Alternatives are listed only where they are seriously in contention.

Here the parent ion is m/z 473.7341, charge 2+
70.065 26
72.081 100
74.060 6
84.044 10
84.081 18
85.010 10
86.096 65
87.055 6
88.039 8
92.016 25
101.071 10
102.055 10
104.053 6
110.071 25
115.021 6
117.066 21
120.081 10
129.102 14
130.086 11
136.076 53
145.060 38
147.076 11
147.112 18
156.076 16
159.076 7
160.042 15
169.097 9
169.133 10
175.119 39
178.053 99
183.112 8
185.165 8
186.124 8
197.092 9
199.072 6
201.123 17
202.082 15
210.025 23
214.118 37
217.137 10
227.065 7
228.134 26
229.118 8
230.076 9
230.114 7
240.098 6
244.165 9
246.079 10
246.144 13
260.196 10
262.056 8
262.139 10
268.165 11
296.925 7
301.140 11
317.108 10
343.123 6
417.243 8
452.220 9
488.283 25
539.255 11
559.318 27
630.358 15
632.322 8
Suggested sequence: SGGDAAALER
Posterior probability: 99%
Formula: C37H63N13O16
Precursor mass error: +2.2 ppm
Explained intensity: 30%
Bonds covered: 7 of 9
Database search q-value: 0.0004
Protein match: Laminin subunit beta-2 (Lamb2, Q61292)
Residues: 732-741
Protein's organism: Mus musculus
Observed mass: 945.454 Da
Cleavage: one end was not made by the enzyme
Peak annotations:
70.065 26 unknown
72.081 100 unknown
74.060 6 unknown
84.044 10 Imm-E-H2O
84.081 18 unknown
85.010 10 unknown
86.096 65 Imm-L/I
87.055 6 unknown
88.039 8 Imm-D
92.016 25 unknown
101.071 10 unknown
102.055 10 Imm-E
104.053 6 unknown
110.071 25 unknown
115.021 6 unknown
117.066 21 a2
120.081 10 unknown
129.102 14 unknown
130.086 11 unknown
136.076 53 unknown
145.060 38 b2
147.076 11 unknown
147.112 18 unknown
156.076 16 unknown
159.076 7 unknown
160.042 15 unknown
169.097 9 unknown
169.133 10 unknown
175.119 39 y1
178.053 99 unknown
183.112 8 unknown
185.165 8 unknown
186.124 8 unknown
197.092 9 unknown
199.072 6 unknown
201.123 17 unknown
202.082 15 b3
210.025 23 unknown
214.118 37 internal-AAA
217.137 10 unknown
227.065 7 unknown
228.134 26 unknown
229.118 8 unknown
230.076 9 internal-GGD
230.114 7 unknown
240.098 6 unknown
244.165 9 unknown
246.079 10 unknown
246.144 13 unknown
260.196 10 unknown
262.056 8 unknown
262.139 10 unknown
268.165 11 unknown
296.925 7 unknown
301.140 11 unknown
317.108 10 b4
343.123 6 unknown
417.243 8 y3
452.220 9 unknown
488.283 25 y4
539.255 11 unknown
559.318 27 y5
630.358 15 y6
632.322 8 unknown

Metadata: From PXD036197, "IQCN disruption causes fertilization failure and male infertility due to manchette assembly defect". The sample was taken from Mus musculus. Recorded for this sample: strain: C57BL/6J; material: testis; time: 8 weeks of age; extract: calmodulin immunoprecipitation eluate. Digestion was done with trypsin. Instrument: Q Exactive HF. The software merged each recognised isotope cluster into one peak at charge 1.